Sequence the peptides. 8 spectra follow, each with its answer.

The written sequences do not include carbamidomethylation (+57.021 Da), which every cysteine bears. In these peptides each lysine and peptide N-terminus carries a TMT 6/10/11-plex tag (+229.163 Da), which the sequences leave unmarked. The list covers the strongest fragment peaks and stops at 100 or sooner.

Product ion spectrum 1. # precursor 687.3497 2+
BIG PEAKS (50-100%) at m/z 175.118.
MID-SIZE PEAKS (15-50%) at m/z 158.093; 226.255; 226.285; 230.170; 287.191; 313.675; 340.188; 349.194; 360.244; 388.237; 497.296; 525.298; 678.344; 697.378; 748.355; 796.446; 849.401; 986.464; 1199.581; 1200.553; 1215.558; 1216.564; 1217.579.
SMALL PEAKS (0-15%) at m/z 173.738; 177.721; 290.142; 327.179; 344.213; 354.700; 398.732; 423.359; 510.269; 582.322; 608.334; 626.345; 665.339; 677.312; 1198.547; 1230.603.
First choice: GTHTAVSSNDR
Assignment confidence: confident, 99%
Also possible: none close
Theoretical neutral mass: 1372.6898 Da
Share of listed intensity explained: 65%
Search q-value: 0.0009
Organism: Homo sapiens
Marked peaks:
- 175.118: y1
- 230.170: intact tag
- 697.378: b5
- 349.194: b5++
- 986.464: y9
- 748.355: y7
- 525.298: b3
- 287.191: b1
- 340.188: b5-H2O++
- 1199.581: b10
- 849.401: y8
- 497.296: a3
- 360.244: a2
- 388.237: b2
- 678.344: precursor-H2O++
- 158.093: y1-NH3
- 796.446: b6
- 626.345: b4
- 398.732: b6++
- 677.312: y6
- 290.142: y2
- 608.334: b4-H2O

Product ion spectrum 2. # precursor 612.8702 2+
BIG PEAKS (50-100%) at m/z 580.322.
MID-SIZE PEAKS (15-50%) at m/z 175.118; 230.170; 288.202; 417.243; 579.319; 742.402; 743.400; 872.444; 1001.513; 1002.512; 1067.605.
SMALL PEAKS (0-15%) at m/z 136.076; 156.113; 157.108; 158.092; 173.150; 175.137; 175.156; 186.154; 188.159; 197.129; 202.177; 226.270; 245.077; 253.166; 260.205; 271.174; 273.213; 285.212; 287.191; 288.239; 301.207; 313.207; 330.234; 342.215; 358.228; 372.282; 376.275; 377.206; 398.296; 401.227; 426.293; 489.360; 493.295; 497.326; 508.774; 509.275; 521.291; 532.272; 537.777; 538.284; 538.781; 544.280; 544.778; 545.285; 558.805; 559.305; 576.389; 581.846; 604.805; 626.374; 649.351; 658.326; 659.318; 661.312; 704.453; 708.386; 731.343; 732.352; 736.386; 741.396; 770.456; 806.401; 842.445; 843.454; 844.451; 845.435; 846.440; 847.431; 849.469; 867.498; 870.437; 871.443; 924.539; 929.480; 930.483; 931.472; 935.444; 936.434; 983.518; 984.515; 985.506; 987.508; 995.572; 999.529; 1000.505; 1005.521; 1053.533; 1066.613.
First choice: AGYQSLK
Assignment confidence: probable, 90%
Also possible: none close
Theoretical neutral mass: 1223.7280 Da
Share of listed intensity explained: 14%
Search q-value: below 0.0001
Organism: Homo sapiens
Marked peaks:
- 230.170: intact tag
- 376.275: y1
- 576.389: y3
- 736.386: b5
- 649.351: b4
- 521.291: b3
- 301.207: b1
- 273.213: a1
- 358.228: b2
- 493.295: a3
- 704.453: y4
- 489.360: y2
- 924.539: y6
- 849.469: b6
- 330.234: a2
- 867.498: y5
- 708.386: a5
- 136.076: immonium Y

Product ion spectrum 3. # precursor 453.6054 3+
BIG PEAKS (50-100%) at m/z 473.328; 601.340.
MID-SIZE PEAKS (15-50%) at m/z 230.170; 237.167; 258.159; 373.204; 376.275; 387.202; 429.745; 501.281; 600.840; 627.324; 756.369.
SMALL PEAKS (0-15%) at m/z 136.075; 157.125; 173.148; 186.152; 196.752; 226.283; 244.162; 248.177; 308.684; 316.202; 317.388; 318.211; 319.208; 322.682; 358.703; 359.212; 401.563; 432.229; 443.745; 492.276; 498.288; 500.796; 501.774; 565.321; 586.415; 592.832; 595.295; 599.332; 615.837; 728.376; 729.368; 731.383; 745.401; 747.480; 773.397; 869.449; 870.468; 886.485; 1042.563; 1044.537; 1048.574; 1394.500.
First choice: EREELPK
Assignment confidence: confident, 99%
Also possible: none close
Theoretical neutral mass: 1357.7971 Da
Share of listed intensity explained: 51%
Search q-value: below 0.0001
Organism: Homo sapiens
Marked peaks:
- 473.328: y2
- 387.202: b4++
- 230.170: intact tag
- 756.369: b4-NH3
- 376.275: y1
- 237.167: y2++
- 627.324: b3-NH3
- 258.159: b2++
- 773.397: b4
- 443.745: b5++
- 322.682: b3++
- 886.485: b5
- 586.415: y3
- 492.276: b6++
- 498.288: b2-NH3
- 869.449: b5-NH3
- 745.401: a4
- 359.212: b1

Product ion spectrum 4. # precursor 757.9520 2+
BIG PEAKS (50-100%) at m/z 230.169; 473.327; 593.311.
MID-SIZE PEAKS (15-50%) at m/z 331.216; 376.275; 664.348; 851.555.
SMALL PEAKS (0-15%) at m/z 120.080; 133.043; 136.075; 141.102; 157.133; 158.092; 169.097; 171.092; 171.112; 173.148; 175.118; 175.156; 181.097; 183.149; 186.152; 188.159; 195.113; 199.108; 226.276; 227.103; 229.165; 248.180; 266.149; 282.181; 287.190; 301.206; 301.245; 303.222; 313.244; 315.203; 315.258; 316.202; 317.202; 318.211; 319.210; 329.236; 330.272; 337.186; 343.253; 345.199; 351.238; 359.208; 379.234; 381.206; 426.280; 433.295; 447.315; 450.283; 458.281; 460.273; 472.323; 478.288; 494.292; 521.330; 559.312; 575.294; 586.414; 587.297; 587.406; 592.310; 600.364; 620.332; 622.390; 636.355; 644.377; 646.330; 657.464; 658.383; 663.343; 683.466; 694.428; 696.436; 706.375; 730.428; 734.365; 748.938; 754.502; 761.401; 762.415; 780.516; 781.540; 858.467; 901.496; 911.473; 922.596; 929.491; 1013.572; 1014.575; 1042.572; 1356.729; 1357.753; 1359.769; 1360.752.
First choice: TFDAPPALPK
Assignment confidence: confident, 99%
Also possible: none close
Theoretical neutral mass: 1513.8910 Da
Share of listed intensity explained: 70%
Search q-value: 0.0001
Organism: Homo sapiens
Marked peaks:
- 473.327: y2
- 593.311: b3
- 230.169: intact tag
- 664.348: b4
- 851.555: y6
- 376.275: y1
- 331.216: b1
- 929.491: b7
- 754.502: y5
- 1042.572: b8
- 379.234: int. PPAL
- 586.414: y3
- 761.401: b5
- 120.080: immonium F
- 266.149: int. APP
- 922.596: y7
- 303.222: a1
- 478.288: b2
- 169.097: int. AP
- 636.355: a4
- 426.280: y6++
- 901.496: a7
- 1014.575: a8
- 337.186: int. APPA
- 141.102: int. AP-CO
- 282.181: int. PAL
- 748.938: precursor-H2O++
- 195.113: int. PP
- 460.273: b2-H2O
- 911.473: b7-H2O

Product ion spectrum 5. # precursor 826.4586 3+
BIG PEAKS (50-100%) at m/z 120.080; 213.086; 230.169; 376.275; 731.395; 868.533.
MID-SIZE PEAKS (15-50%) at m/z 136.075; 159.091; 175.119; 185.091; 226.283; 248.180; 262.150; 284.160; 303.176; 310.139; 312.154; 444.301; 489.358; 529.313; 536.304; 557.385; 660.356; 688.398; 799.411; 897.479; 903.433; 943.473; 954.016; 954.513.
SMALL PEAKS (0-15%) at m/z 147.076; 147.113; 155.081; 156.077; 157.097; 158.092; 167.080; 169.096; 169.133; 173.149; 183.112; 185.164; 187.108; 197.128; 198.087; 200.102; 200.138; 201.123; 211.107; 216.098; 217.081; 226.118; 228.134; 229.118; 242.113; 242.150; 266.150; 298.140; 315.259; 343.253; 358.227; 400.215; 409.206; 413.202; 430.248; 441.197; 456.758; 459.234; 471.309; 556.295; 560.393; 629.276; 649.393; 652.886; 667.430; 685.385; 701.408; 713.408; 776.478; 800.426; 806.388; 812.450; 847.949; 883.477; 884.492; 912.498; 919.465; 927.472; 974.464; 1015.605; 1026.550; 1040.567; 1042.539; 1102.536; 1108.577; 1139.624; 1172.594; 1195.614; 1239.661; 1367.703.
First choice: VNQNNLQAQVIVDYLCK
Assignment confidence: probable, 90%
Also possible: none close
Theoretical neutral mass: 2476.3514 Da
Share of listed intensity explained: 22%
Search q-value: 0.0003
Organism: Homo sapiens
Marked peaks:
- 230.169: intact tag
- 376.275: y1
- 136.075: immonium Y
- 954.513: y14++ isotope
- 536.304: y2
- 799.411: b5
- 954.016: y14++
- 649.393: y3
- 927.472: y5
- 912.498: b6
- 1040.567: b7
- 1026.550: y6
- 812.450: y4
- 1139.624: y7
- 1239.661: b9
- 685.385: b4

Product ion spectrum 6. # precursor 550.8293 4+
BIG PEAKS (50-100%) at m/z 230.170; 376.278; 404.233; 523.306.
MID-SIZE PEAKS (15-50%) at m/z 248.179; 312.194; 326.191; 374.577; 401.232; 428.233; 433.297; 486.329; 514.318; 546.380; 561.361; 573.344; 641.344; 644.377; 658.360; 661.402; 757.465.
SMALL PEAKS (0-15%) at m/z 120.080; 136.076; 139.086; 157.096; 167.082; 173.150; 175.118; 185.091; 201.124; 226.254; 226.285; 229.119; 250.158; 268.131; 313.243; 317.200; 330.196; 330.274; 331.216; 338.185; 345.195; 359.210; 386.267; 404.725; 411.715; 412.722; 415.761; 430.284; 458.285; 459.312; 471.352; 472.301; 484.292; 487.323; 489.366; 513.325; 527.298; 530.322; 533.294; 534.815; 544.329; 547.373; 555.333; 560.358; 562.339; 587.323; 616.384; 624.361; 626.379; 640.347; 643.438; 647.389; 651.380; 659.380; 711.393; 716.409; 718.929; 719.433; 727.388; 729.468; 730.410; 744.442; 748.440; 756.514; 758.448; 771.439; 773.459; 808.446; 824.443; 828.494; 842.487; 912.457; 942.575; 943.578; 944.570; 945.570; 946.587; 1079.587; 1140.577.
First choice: GNIHLKPSFSDGLK
Assignment confidence: confident, 99%
Also possible: none close
Theoretical neutral mass: 2199.2984 Da
Share of listed intensity explained: 35%
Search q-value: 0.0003
Organism: Homo sapiens
Marked peaks:
- 230.170: intact tag
- 376.278: y1
- 644.377: y4-NH3
- 514.318: b3
- 546.380: y3
- 401.232: b2
- 561.361: b6++
- 326.191: b4++
- 486.329: a3
- 374.577: b6+++
- 661.402: y4
- 120.080: immonium F
- 748.440: y5
- 1079.587: y8
- 489.366: y2
- 651.380: b4
- 719.433: y9++ isotope
- 718.929: y9++
- 471.352: y2-H2O

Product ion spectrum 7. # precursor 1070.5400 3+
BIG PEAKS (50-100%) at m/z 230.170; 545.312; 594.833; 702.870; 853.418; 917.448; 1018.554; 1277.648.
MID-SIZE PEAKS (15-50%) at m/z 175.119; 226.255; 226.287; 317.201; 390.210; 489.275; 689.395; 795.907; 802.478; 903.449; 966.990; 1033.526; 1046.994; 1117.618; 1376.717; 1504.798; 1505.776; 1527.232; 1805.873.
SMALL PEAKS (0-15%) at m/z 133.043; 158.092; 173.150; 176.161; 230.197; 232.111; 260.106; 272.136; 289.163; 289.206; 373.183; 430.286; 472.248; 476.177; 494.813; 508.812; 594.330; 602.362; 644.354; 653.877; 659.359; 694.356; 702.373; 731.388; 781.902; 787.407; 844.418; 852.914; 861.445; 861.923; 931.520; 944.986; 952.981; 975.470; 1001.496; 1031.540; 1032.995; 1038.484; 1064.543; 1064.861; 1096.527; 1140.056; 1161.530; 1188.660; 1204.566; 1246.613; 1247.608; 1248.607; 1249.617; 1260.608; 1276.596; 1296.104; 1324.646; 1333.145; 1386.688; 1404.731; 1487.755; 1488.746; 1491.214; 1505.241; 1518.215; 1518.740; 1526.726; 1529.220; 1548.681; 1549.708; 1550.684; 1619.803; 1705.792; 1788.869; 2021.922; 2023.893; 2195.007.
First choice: SLDNKGDTDGEDQVCVSEISIVTNR
Assignment confidence: confident, 99%
Also possible: none close
Theoretical neutral mass: 3208.5923 Da
Share of listed intensity explained: 73%
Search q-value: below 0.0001
Organism: Homo sapiens
Marked peaks:
- 702.870: b9++
- 853.418: b12++
- 594.833: b7++
- 545.312: b3
- 230.170: intact tag
- 1277.648: y11
- 917.448: b13++
- 1018.554: y9
- 1117.618: y10
- 175.119: y1
- 689.395: y6
- 1805.873: y16
- 802.478: y7
- 966.990: b14++
- 903.449: y16++
- 795.907: b11++
- 390.210: y3
- 317.201: b1
- 1376.717: y12
- 489.275: y4
- 1046.994: b15++
- 931.520: y8
- 430.286: b2
- 272.136: y2-NH3
- 2021.922: y18
- 1333.145: y22++
- 1487.755: y13-NH3
- 1064.861: precursor-NH3+++
- 232.111: int. VC-CO
- 508.812: b5++
- 844.418: b12-H2O++
- 1619.803: y14
- 373.183: y3-NH3
- 1188.660: b7
- 1404.731: b9
- 602.362: y5
- 1064.543: precursor-H2O+++
- 260.106: int. VC
- 644.354: int. DNKG
- 1038.484: b15-NH3++
- 1204.566: b18++
- 1260.608: y11-NH3
- 289.163: y2
- 731.388: b10++
- 694.356: b9-NH3++
- 1096.527: b16++
- 289.206: a1
- 659.359: b4
- 158.092: y1-NH3
- 133.043: immonium C(cam)
- 1324.646: y22-NH3++
- 472.248: y4-NH3
- 1140.056: b17++
- 1296.104: b20-NH3++

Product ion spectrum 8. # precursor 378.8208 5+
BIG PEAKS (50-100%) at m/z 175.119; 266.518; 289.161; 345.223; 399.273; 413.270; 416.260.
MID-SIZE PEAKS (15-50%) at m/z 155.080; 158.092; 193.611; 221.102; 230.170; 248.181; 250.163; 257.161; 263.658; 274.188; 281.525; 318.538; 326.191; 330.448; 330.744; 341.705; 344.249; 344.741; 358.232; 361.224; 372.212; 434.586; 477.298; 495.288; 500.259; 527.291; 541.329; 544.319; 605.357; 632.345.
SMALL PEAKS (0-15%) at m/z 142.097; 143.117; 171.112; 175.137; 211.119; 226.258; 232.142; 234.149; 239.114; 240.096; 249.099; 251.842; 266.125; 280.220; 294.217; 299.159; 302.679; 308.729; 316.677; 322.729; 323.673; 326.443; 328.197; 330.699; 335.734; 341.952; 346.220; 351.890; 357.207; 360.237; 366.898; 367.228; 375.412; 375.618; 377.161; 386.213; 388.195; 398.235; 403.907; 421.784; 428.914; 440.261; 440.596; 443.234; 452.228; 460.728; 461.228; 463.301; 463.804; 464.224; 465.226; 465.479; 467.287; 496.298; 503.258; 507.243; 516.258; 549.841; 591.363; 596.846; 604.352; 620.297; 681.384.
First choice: KTHQQQHQAAVR
Assignment confidence: confident, 99%
Also possible: none close
Theoretical neutral mass: 1889.0750 Da
Share of listed intensity explained: 40%
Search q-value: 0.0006
Organism: Homo sapiens
Marked peaks:
- 175.119: y1
- 416.260: y4
- 345.223: y3
- 413.270: b3++
- 344.741: b2++
- 230.170: intact tag
- 477.298: b4++
- 541.329: b5++
- 605.357: b6++
- 527.291: y5-NH3
- 158.092: y1-NH3
- 274.188: y2
- 544.319: y5
- 318.538: b4+++
- 361.224: b5+++
- 257.161: y2-NH3
- 294.217: b1++
- 335.734: b2-H2O++
- 403.907: b6+++
- 596.846: b6-NH3++
- 681.384: y6
- 328.197: y3-NH3
- 375.412: precursor-NH3^5

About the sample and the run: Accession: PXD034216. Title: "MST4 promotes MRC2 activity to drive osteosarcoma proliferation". The sample was obtained from Homo sapiens. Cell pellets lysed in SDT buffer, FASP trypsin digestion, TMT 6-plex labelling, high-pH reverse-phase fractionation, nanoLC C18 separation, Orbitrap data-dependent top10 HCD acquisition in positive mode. Conditions of this sample: strain: SaOS-2; material: osteosarcoma cells; tmt mix: MST4 overexpression and empty vector control, three replicates each. Digested with trypsin. Mass spectrometer Orbitrap Fusion, fragmentation HCD.